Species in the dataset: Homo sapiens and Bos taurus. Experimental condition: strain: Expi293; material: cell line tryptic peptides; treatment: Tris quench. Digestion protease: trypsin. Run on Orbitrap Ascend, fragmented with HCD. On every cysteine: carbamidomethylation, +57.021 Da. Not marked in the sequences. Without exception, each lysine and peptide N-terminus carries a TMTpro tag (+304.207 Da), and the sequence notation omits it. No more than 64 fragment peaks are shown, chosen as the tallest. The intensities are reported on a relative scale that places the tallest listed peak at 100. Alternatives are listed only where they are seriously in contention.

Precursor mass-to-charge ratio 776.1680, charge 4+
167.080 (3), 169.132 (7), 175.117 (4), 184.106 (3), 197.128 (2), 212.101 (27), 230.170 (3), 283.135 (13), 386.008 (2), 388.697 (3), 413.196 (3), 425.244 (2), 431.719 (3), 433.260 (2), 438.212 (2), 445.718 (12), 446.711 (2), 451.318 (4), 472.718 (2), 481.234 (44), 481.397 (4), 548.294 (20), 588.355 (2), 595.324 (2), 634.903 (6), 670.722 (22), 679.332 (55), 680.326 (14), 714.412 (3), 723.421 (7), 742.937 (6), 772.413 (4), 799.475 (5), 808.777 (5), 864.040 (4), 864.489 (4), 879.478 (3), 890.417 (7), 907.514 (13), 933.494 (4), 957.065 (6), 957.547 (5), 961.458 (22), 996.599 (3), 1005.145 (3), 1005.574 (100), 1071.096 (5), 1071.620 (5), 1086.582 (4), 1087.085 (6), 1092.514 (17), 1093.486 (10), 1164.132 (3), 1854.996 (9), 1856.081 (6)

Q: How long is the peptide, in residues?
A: The peptide has 22 residues.

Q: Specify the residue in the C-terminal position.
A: Arginine [R].

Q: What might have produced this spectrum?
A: QDMPNAMPVSELTDKLGLQHLR, almost certain

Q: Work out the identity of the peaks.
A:
internal PV-CO: 169.13
y1: 175.12
internal PN-CO: 184.11
internal PV: 197.13
internal PN: 212.10
internal PNA: 283.14
internal PVSE: 413.20
b1: 433.26
b2: 548.29
y8^2: 634.90
y15^3: 670.72
b3: 679.33
y16^3: 714.41
y6: 723.42
y10^2: 742.94
y11^2: 799.48
b5: 890.42
y13^2: 907.51
y14^2: 957.07
b6: 961.46
y15^2: 1005.57
y16^2: 1071.10
b7: 1092.51

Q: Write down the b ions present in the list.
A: b1, b2, b3, b5, b6 and b7.

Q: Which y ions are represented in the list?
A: y1, y6, y8, y10, y11, y13, y14, y15 and y16.

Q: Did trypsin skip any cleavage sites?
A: 1: after K15.